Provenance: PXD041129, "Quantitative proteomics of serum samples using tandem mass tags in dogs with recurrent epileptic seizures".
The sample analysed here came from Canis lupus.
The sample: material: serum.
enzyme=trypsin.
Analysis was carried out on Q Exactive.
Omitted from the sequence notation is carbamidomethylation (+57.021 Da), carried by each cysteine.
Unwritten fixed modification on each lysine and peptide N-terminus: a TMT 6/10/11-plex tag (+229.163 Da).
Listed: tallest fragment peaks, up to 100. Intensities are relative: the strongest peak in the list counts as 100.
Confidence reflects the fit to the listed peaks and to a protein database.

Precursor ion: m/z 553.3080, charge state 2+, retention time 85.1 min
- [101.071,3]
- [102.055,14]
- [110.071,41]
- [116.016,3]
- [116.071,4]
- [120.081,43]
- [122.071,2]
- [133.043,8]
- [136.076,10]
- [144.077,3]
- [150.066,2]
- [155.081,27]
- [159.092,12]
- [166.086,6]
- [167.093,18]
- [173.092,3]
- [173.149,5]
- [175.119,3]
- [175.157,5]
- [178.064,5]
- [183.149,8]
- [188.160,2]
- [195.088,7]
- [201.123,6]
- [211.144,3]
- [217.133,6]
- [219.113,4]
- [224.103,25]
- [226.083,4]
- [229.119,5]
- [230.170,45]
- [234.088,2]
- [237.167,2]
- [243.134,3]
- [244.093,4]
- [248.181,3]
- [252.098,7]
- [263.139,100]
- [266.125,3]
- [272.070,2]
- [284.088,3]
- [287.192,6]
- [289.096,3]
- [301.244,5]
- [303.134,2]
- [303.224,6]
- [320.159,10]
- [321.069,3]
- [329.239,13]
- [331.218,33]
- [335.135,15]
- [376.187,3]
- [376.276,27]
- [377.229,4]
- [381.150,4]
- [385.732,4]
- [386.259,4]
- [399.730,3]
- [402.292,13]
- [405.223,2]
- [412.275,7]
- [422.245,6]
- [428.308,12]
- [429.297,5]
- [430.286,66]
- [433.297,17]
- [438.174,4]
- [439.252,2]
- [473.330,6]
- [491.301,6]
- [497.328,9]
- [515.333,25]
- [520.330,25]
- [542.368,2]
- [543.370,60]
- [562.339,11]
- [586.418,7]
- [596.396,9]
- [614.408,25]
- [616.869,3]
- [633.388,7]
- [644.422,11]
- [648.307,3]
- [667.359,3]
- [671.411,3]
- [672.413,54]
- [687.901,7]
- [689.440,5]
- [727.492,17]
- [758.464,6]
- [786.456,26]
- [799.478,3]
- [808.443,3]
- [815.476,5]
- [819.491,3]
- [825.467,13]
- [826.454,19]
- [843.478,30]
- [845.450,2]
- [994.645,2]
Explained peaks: 166.086 is y1+; 263.139 is y2+; 320.159 is y3+; 331.218 is b1+; 430.286 is b2+; 543.370 is b3+; 672.413 is b4+; 786.456 is b5+; 843.478 is b6+; 412.275 is b2-H2O+; 825.467 is b6-H2O+; 826.454 is b6-NH3+; 303.224 is a1+; 402.292 is a2+; 644.422 is a4+; 758.464 is a5+; 155.081 is int GP; 226.083 is int EN-H2O; 243.134 is int LE; 244.093 is int EN; 102.055 is immonium E; 120.081 is immonium F; 230.170 is tag ion
Shortlist:
  TVLENGPF - 0.99
Modifications: only the fixed ones
Precursor error: -0.3 ppm
Share of listed intensity explained: 52%
Bonds covered: 7 of 7
Measured neutral mass: 1104.601 Da
Cleavage: one end was not made by the enzyme